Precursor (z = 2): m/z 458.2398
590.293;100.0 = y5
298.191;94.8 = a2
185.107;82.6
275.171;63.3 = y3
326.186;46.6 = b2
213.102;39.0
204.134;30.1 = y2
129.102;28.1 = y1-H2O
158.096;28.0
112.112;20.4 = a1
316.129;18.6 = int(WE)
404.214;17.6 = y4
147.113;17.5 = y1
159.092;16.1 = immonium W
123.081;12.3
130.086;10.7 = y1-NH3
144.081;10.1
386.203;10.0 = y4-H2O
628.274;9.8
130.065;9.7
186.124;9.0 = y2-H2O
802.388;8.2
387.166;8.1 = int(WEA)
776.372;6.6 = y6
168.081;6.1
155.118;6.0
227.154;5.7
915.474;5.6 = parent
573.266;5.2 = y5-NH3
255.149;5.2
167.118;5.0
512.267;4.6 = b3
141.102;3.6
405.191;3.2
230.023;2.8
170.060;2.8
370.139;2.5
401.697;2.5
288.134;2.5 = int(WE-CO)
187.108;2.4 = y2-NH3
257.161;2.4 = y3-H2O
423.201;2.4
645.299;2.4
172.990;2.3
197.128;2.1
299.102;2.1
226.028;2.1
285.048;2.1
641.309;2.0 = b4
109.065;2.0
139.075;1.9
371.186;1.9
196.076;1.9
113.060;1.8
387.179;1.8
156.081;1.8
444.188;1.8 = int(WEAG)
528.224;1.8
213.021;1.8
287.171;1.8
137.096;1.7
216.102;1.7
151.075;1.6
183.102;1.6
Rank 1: [+26.0157]-IWWEAGK
Confidence: likely
Next best: none found
Neutral mass: 914.465 Da

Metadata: Source species: Nicotiana benthamiana. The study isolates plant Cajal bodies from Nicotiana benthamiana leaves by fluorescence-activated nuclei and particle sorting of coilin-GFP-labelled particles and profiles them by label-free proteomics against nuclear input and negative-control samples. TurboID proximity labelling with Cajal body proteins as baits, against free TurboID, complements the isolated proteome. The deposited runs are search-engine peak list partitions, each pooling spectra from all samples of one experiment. Recorded for this sample: material: leaf; extract: streptavidin-enriched biotinylated proteins; treatment: biotin labelling; method: Q Exactive HF, top7; pooled peak list. Protease used: trypsin. The peak lists were processed by MaxQuant, which moves fragments of known charge to their 1+ m/z.